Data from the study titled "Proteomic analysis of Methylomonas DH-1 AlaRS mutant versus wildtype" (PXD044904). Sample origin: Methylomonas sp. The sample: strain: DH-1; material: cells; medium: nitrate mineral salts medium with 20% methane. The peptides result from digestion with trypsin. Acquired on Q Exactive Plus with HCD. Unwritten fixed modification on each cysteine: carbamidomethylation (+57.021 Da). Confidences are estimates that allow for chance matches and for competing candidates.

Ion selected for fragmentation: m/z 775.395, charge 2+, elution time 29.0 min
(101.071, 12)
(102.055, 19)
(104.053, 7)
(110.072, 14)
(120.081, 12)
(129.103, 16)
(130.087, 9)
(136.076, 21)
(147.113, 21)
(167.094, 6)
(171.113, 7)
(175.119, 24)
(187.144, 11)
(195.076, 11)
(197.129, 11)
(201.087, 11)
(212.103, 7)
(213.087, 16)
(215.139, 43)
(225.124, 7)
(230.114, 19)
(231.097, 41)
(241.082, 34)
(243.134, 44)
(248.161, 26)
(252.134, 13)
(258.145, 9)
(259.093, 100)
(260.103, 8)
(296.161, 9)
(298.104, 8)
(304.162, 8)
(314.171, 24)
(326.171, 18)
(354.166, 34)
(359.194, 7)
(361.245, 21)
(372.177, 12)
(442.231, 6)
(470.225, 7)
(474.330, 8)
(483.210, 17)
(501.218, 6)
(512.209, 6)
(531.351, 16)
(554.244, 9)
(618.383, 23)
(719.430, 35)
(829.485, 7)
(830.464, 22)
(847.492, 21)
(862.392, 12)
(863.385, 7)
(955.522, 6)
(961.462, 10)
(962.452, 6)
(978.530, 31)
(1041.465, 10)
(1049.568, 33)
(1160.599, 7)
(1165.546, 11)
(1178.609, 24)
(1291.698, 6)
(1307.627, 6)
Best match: EEIEAMQTSGLLTK (prob. 99%)
PTMs: none
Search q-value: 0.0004
Order not fixed by the main ion series: none
Fragment assignments: [(147.113, "y1"), (248.161, "y2"), (361.245, "y3"), (474.330, "y4"), (531.351, "y5"), (618.383, "y6"), (719.430, "y7"), (847.492, "y8"), (978.530, "y9"), (1049.568, "y10"), (1178.609, "y11"), (1291.698, "y12"), (259.093, "b2"), (372.177, "b3"), (501.218, "b4"), (129.103, "y1-H2O"), (130.087, "y1-NH3"), (829.485, "y8-H2O"), (830.464, "y8-NH3"), (1160.599, "y11-H2O"), (241.082, "b2-H2O"), (354.166, "b3-H2O"), (483.210, "b4-H2O"), (554.244, "b5-H2O"), (102.055, "a1"), (231.097, "a2"), (171.113, "internal GL"), (187.144, "internal LT-CO"), (197.129, "internal LT-H2O"), (201.087, "internal EA"), (212.103, "internal QT-H2O"), (215.139, "internal LT"), (225.124, "internal EI-H2O"), (230.114, "internal QT"), (243.134, "internal EI"), (258.145, "internal SGL"), (296.161, "internal IEA-H2O"), (314.171, "internal IEA"), (359.194, "internal TSGL"), (101.071, "immonium Q"), (104.053, "immonium M")]